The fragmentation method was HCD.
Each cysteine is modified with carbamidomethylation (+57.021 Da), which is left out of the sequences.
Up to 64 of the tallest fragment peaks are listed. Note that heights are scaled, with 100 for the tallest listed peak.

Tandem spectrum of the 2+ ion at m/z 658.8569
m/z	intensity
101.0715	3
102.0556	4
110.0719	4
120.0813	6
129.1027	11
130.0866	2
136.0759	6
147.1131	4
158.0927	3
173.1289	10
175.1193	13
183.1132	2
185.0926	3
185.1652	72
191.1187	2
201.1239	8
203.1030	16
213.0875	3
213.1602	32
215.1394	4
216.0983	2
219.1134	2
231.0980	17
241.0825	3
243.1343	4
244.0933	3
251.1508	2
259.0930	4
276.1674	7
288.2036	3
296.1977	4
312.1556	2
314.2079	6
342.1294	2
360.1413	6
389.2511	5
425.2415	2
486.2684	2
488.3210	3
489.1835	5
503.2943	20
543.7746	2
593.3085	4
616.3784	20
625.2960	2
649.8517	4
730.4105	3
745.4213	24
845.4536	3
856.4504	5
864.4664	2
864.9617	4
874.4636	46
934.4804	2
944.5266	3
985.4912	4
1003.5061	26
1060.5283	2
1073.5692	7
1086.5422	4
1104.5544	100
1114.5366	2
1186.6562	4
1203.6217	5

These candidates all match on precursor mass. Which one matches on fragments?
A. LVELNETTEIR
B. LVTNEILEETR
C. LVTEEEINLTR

It's C: LVTEEEINLTR. Matched ions (b and y): 5 for A, 7 for B and 12 for C.

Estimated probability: 0.99
Fragment matches: 1104.5544 -> y9; 185.1652 -> a2; 874.4636 -> y7; 213.1602 -> b2; 1003.5061 -> y8; 745.4213 -> y6; 616.3784 -> y5; 503.2943 -> y4; 231.0980 -> int. TE; 203.1030 -> int. TE-CO; 175.1193 -> y1; 173.1289 -> int. VT-CO; 201.1239 -> int. VT; 276.1674 -> y2; 314.2079 -> b3; 360.1413 -> int. TEE; 389.2511 -> y3; 856.4504 -> y7-H2O; 489.1835 -> int. TEEE; 1203.6217 -> y10; 649.8517 -> precursor-H2O²⁺; 215.1394 -> int. LT; 296.1977 -> b3-H2O; 102.0556 -> imm(E); 593.3085 -> y10-H2O²⁺; 243.1343 -> int. EI; 259.0930 -> int. EE; 1086.5422 -> y9-H2O; 985.4912 -> y8-H2O; 241.0825 -> int. EE-H2O; 213.0875 -> int. TE-H2O; 158.0927 -> y1-NH3; 425.2415 -> b4-H2O; 543.7746 -> y9-H2O²⁺; 183.1132 -> int. VT-H2O; 342.1294 -> int. TEE-H2O; 486.2684 -> y4-NH3